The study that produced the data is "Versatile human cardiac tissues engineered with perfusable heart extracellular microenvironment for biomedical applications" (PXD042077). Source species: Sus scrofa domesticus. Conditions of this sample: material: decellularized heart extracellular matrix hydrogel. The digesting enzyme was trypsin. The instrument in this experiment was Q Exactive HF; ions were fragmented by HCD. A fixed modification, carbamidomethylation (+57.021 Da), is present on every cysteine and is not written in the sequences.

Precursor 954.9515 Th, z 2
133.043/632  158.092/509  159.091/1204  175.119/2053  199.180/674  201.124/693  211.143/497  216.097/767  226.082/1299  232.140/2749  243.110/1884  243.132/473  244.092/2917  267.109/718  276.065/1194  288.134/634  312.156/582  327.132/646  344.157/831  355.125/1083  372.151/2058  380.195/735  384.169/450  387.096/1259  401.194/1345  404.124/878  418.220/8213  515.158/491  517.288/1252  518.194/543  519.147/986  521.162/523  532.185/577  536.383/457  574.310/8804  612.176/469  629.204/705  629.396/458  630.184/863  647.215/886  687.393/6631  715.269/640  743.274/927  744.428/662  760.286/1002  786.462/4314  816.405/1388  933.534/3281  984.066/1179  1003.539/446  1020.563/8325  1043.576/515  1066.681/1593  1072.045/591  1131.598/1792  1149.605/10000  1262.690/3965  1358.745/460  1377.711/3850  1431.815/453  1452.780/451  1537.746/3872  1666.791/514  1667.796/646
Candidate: GANECDIESFVLGVWGR [very high]
Modifications: only the fixed ones; Precursor error: +2.5 ppm; Bond coverage: 14 of 16; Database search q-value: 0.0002; Order taken from the database: G1-N3
What each peak is: 133.043 (imm(C(cam))); 158.092 (y1-NH3); 159.091 (imm(W)); 175.119 (y1); 216.097 (int NE-CO); 226.082 (b3-NH3); 232.140 (y2); 243.110 (b3); 243.132 (int IE); 244.092 (int NE); 276.065 (int CD); 344.157 (a4); 355.125 (b4-NH3); 372.151 (b4); 401.194 (y3-NH3); 404.124 (int NEC); 418.220 (y3); 515.158 (b5-NH3); 517.288 (y4); 518.194 (int ECDI); 519.147 (int NECD); 532.185 (b5); 574.310 (y5); 629.204 (b6-H2O); 630.184 (b6-NH3); 647.215 (b6); 687.393 (y6); 760.286 (b7); 786.462 (y7); 933.534 (y8); 1003.539 (y9-NH3); 1020.563 (y9); 1131.598 (y10-H2O); 1149.605 (y10); 1262.690 (y11); 1377.711 (y12); 1537.746 (y13); 1666.791 (y14); 1667.796 (y14 13C)